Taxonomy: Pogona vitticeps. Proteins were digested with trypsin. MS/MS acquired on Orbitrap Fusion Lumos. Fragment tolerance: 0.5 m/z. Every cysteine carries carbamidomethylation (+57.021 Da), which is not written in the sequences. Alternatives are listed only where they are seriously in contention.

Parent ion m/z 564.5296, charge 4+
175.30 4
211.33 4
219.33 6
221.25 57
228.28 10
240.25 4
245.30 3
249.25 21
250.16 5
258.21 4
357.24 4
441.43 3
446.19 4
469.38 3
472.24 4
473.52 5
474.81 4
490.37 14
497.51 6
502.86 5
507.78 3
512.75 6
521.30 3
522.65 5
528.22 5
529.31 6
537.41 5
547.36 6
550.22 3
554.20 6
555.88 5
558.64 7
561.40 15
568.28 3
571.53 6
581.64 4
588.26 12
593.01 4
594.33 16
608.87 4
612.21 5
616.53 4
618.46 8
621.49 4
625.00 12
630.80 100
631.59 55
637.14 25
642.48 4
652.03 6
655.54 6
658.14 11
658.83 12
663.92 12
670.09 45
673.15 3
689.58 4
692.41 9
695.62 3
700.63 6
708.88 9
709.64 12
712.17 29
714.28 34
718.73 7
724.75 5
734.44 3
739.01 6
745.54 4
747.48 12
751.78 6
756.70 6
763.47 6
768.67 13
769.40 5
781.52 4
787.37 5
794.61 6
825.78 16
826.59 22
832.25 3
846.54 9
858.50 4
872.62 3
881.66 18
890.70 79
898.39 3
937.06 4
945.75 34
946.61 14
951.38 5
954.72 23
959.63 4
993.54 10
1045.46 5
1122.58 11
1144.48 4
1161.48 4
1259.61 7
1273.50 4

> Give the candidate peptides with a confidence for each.
- TFVQEDIYHEFVEKSVER	high, 99%

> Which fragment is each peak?
y10 2+	630.80
y14 2+	890.70
a2	221.25
y16 3+	670.09
y15-H2O 2+	945.75
y11 2+	712.17
y15 3+	637.14
y15 2+	954.72
b2	249.25
y14-H2O 2+	881.66
y14 3+	594.33
y13 2+	825.78
y4	490.37
y12 2+	768.67
b5-NH3 or y14-H2O 3+	588.26
y6	747.48
y9	1122.58
y8	993.54
y7	846.54
a6	692.41
y5	618.46
y10	1259.61
y1	175.30

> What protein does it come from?
Aldehyde dehydrogenase, mitochondrial (ALDH2, A0ABM5F359), residues 329 to 346.

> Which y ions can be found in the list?
y1, y4, y5, y6, y7, y8, y9, y10, y11, y12, y13, y14, y15 and y16.

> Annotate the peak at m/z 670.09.
That's y16 3+ at m/z 670.09, in other words the last 16 residues (VQEDIYHEFVEKSVER), charge 3+.

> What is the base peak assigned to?
m/z 630.80 corresponds to y10 2+, i.e. the last 10 residues (HEFVEKSVER), charge 2+.